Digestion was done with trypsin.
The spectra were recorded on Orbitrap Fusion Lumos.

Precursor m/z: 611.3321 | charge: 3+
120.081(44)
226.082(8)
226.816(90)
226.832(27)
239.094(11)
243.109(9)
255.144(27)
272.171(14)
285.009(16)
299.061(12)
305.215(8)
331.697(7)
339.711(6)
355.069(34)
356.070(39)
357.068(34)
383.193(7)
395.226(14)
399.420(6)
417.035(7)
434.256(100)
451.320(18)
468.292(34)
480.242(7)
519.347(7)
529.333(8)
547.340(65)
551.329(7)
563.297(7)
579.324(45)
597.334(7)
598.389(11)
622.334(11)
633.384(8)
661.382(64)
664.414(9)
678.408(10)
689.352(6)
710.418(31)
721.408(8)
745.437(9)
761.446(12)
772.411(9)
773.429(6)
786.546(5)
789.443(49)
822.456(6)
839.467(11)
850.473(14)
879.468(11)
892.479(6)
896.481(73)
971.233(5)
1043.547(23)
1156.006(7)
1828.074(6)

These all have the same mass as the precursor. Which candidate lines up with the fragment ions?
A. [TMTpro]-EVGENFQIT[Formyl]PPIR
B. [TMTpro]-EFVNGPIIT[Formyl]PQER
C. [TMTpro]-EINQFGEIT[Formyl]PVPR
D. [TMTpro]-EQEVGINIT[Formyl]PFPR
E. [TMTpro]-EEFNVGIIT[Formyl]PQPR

[TMTpro]-EINQFGEIT[Formyl]PVPR, labeled C. b and y ions matched in the spectrum: 1 for A, 1 for B, 11 for C, 2 for D and 3 for E.

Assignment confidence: strong, 90%
Fragment ions:
120.081 → imm. F
243.109 → int NQ
255.144 → y2-NH3
272.171 → y2
305.215 → intact tag
434.256 → b1
468.292 → y4
519.347 → a2
529.333 → b2-H2O
547.340 → b2
579.324 → y5-H2O
597.334 → y5
633.384 → a3
661.382 → b3
710.418 → y6
761.446 → a4
772.411 → b4-NH3
789.443 → b4
839.467 → y7
896.481 → y8
1043.547 → y9